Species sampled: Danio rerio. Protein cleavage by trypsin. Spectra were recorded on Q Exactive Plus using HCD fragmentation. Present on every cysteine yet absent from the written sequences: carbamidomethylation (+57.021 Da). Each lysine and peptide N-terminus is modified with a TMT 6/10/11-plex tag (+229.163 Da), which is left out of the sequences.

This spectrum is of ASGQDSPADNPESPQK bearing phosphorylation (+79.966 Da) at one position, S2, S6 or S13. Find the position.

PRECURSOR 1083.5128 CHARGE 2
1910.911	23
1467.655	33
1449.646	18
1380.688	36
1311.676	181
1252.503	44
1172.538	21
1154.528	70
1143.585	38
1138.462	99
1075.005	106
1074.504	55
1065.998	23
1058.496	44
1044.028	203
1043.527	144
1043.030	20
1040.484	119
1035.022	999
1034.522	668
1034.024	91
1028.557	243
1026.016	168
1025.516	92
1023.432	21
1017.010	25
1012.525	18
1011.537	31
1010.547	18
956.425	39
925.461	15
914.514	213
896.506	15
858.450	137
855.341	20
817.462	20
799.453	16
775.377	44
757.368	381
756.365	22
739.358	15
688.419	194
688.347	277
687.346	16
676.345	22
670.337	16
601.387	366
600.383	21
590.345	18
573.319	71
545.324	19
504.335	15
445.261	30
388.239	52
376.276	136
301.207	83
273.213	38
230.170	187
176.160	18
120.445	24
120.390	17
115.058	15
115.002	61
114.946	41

The peptide is ASGQDS[Phospho]PADNPESPQK; the site is S6. Ion evidence (b2 at 388.239, b4 at 573.319 and b5 at 688.347) fits S6, not S2. The fragment evidence, y4 at 688.419, y6 at 914.514 and y7 at 1028.557, agrees with S6 but not with S13.

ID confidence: 0.99
Annotated peaks: intact tag 230.170; a1 273.213; b1 301.207; y1 376.276; b2 388.239; b3 445.261; y2 504.335; a4 545.324; b4 573.319; y3 601.387; b5-H2O 670.337; b5 688.347; y4 688.419; b6-H3PO4 757.368; y5-H2O 799.453; y5 817.462; b6 855.341; y6-H2O 896.506; y6 914.514; b8-H3PO4 925.461; y7-H2O 1010.547; y7-NH3 1011.537; b8 1023.432; y7 1028.557; parent-H3PO4++ 1034.522; parent-H3PO4++ M+1 1035.022; b9-H3PO4 1040.484; parent-H2O++ 1074.504; parent-NH3++ 1075.005; b9 1138.462; y8 1143.585; b10-H3PO4 1154.528; b10 1252.503; y10 1311.676; y11-H3PO4 1380.688; b13-H3PO4 1467.655